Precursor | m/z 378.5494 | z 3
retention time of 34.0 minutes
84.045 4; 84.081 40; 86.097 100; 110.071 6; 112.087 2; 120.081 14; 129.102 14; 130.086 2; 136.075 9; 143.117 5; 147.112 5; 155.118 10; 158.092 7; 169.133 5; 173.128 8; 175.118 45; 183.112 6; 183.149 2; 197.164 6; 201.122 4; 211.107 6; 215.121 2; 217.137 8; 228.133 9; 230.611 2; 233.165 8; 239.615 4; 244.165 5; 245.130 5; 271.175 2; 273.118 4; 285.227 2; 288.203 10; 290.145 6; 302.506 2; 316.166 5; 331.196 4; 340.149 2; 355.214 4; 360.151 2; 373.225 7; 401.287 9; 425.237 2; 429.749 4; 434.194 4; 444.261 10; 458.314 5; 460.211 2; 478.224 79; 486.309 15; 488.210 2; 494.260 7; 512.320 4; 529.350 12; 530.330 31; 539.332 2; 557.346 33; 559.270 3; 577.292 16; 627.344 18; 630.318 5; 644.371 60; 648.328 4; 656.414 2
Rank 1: KLMIAVTSDR, 0.99
PTMs: none; Precursor error: -0.9 ppm; Intensity explained: 60%; Bond coverage: 6 of 9; Source protein: ATP synthase subunit gamma (100115633, A0A7M6UG97); Residues: 89-98; Taxon: Nasonia vitripennis; Stretches of unproven order: K1-M3, T7-S8
Fragment assignments:
84.045 4 "?"; 84.081 40 "imm(K-NH3)"; 86.097 100 "imm(L/I)"; 110.071 6 "?"; 112.087 2 "imm(R-NH3)"; 120.081 14 "?"; 129.102 14 "?"; 130.086 2 "?"; 136.075 9 "?"; 143.117 5 "?"; 147.112 5 "?"; 155.118 10 "?"; 158.092 7 "y1-NH3"; 169.133 5 "?"; 173.128 8 "int VT-CO"; 175.118 45 "y1"; 183.112 6 "int VT-H2O"; 183.149 2 "?"; 197.164 6 "?"; 201.122 4 "int VT"; 211.107 6 "?"; 215.121 2 "?"; 217.137 8 "int LM-CO"; 228.133 9 "?"; 230.611 2 "y4-H2O²⁺"; 233.165 8 "?"; 239.615 4 "y4²⁺"; 244.165 5 "?"; 245.130 5 "int LM"; 271.175 2 "?"; 273.118 4 "y2-NH3"; 285.227 2 "?"; 288.203 10 "?"; 290.145 6 "y2"; 302.506 2 "?"; 316.166 5 "int MIA"; 331.196 4 "?"; 340.149 2 "?"; 355.214 4 "b3-H2O"; 360.151 2 "y3-NH3"; 373.225 7 "b3"; 401.287 9 "?"; 425.237 2 "?"; 429.749 4 "?"; 434.194 4 "?"; 444.261 10 "?"; 458.314 5 "a4"; 460.211 2 "y4-H2O"; 478.224 79 "y4"; 486.309 15 "b4"; 488.210 2 "?"; 494.260 7 "?"; 512.320 4 "?"; 529.350 12 "a5"; 530.330 31 "?"; 539.332 2 "b5-H2O"; 557.346 33 "b5"; 559.270 3 "?"; 577.292 16 "y5"; 627.344 18 "?"; 630.318 5 "y6-H2O"; 644.371 60 "?"; 648.328 4 "y6"; 656.414 2 "b6"

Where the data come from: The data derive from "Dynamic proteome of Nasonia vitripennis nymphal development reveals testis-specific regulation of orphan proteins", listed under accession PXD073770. Organism(s): Nasonia vitripennis. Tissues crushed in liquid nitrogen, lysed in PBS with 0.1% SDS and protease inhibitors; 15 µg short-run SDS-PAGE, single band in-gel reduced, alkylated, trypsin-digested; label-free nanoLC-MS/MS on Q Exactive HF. Enzyme: trypsin. Which instrument? Q Exactive HF.